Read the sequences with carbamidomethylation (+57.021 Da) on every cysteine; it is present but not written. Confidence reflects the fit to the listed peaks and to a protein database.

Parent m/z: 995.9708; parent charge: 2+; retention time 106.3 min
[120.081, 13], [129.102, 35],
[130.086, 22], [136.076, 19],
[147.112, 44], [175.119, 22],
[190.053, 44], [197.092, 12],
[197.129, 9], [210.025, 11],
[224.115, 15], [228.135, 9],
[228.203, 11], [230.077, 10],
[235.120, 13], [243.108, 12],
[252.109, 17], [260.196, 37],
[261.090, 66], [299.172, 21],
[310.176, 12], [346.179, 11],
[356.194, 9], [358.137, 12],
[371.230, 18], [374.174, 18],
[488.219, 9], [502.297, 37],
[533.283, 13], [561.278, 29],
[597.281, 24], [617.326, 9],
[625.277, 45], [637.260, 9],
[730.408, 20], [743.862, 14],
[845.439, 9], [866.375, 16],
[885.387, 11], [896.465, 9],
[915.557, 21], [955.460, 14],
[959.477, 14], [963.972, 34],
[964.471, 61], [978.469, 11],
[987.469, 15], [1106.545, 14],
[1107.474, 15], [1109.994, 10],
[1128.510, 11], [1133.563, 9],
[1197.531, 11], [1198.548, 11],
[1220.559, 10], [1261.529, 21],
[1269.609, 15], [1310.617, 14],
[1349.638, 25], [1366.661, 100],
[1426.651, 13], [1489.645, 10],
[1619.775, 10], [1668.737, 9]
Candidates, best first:
1. [+42.0106]-M[+15.9949]ALNHPYFNDLDNQIK - 0.90
Modified residues: acetylation on the N-terminus and oxidation on M1
Precursor error: +0.8 ppm
Share of listed intensity explained: 80%
Protein match: Cyclin-dependent kinase 1 (CDK1, P06493)
Residues: 280-295
Taxon: Homo sapiens
Neutral mass: 1989.927 Da
Order taken from the database: N13-Q14
Fragment matches:
immonium F 120.081
y1-H2O 129.102
y1-NH3 130.086
immonium Y 136.076
y1 147.112
b1 190.053
b2-CH4SO 197.092
internal NH-CO 224.115
internal LN 228.135
internal ND 230.077
internal HP 235.120
internal NQ 243.108
internal NH 252.109
y2 260.196
b2 261.090
internal ALN 299.172
b3-CH4SO 310.176
a3 346.179
internal NQI 356.194
internal DNQ 358.137
y3-NH3 371.230
b3 374.174
b4 488.219
y4 502.297
b5-CH4SO 561.278
a5 597.281
y5 617.326
b5 625.277
internal PYFND 637.260
y6 730.408
y7 845.439
b14(2+) 866.375
b7 885.387
y8 959.477
p-CH4SO(2+) 963.972
p-CH4SO(2+) 13C 964.471
y9 1106.545
b10-CH4SO 1197.531
b10 1261.529
y10 1269.609
b11-CH4SO 1310.617
y11-NH3 1349.638
y11 1366.661
b12 1489.645

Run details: Sample: Homo sapiens. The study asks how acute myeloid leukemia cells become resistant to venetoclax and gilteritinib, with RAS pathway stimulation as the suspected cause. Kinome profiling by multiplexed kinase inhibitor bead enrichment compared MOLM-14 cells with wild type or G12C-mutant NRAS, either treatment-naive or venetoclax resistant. Conditions of this sample: strain: MOLM-14; material: cells; genotype: NRAS G12C; extract: multiplexed kinase inhibitor bead enrichment. The digestion used trypsin. Peptides were fragmented with HCD and the spectra were recorded on Q Exactive HF.